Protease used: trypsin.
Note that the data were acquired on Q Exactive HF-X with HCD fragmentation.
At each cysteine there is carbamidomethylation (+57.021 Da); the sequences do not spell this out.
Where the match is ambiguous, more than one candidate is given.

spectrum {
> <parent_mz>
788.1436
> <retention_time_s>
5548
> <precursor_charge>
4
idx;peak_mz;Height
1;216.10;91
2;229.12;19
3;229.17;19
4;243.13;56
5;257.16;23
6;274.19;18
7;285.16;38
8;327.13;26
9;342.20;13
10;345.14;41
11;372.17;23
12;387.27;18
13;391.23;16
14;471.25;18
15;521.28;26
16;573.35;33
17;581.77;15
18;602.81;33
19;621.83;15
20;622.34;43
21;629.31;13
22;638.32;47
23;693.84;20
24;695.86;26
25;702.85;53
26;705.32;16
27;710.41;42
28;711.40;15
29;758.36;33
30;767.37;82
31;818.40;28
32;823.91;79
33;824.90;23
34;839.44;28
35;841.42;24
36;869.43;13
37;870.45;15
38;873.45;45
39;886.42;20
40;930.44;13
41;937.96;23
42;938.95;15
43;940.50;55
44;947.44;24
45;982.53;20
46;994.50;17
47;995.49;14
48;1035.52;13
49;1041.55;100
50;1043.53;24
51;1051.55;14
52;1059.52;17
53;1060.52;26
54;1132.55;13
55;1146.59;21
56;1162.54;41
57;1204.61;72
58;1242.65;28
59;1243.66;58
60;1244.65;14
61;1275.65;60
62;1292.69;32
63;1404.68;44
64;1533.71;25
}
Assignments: y2 +VR at 274.19, y3 +L at 387.27, y4 +W at 573.35, y5 +H at 710.41, y6 +E at 839.44, y7 +T at 940.50, y8 +T at 1041.55, y8++ at 521.28, y9 +Y at 1204.61, y9++ at 602.81, y10 +A at 1275.65, y12 +EE at 1533.71, y12++ at 767.37, y13++ +L at 823.91, y16++ +LEV at 994.50, y18++ +FE at 1132.55, b2 +NT at 216.10, b3 +E at 345.14, b8 at 886.42, b10 +FE at 1162.54, b10++ at 581.77, b11++ +L at 638.32, b12 +E at 1404.68, b15++ +VLE at 873.45, b16++ +E at 937.96, y2-NH3 at 257.16, y12-H2O++ at 758.36, b3-H2O at 327.13, b11-H2O++ at 629.31, b12-H2O++ at 693.84, internal-EV at 229.12, internal-EI at 243.13, internal-LEV at 342.20, internal-ELE at 372.17, internal-ELEV at 471.25
Match: NTEIGNKEFELEVLEEAYTTEHWLVR, probability 99%
PTMs: none
Precursor mass error: +3.2 ppm
Explained intensity: 66%
Bonds covered: 18 of 25
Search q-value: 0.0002
Measured neutral mass: 3148.545 Da